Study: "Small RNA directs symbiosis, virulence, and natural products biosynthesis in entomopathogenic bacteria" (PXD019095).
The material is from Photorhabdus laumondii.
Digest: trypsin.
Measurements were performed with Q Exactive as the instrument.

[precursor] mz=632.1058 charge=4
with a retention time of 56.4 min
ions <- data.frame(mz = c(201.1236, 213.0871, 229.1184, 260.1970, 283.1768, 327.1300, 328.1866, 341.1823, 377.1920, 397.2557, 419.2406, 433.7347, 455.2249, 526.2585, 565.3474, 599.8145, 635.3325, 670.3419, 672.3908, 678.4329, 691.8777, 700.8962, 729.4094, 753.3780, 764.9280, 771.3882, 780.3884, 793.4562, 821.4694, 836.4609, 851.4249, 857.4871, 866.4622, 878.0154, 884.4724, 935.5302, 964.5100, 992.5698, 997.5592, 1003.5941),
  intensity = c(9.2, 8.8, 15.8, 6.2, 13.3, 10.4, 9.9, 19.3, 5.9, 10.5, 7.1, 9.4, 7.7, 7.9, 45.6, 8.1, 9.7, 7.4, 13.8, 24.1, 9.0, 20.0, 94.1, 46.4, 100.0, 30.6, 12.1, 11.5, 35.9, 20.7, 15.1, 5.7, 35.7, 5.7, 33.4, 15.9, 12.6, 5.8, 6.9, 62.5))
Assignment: LGIEEGATLLAGGPDKPIDLPAHLK - very high, 99%
Modified residues: none; Formula: C114H189N29O35; Explained intensity: 82%; Bond coverage: 14 of 24; Protein: 5-carboxymethyl-2-hydroxymuconate semialdehyde dehydrogenase (hpaE, A0A6L9JJ76); Species: Photorhabdus laumondii; Observed mass: 2524.394 Da; Order taken from the database: L1-E5, G6-A7, P14-K16, P17-I18, P21-A22, L24-K25
Assignments: 201.1236 is int(ID-CO) | 213.0871 is int(PD) | 229.1184 is int(ID) | 260.1970 is y2 | 283.1768 is y5++ | 327.1300 is int(GGPD) | 341.1823 is int(PDK) | 397.2557 is y3 | 419.2406 is int(LPAH) | 565.3474 is y5 | 670.3419 is b7 | 672.3908 is y12++ | 678.4329 is y6 | 700.8962 is y13++ | 729.4094 is y14++ | 753.3780 is b8-H2O | 764.9280 is y15++ | 771.3882 is b8 | 793.4562 is y7 | 821.4694 is y16++ | 866.4622 is b9-H2O | 878.0154 is y17++ | 884.4724 is b9 | 992.5698 is y20++ | 997.5592 is b10 | 1003.5941 is y9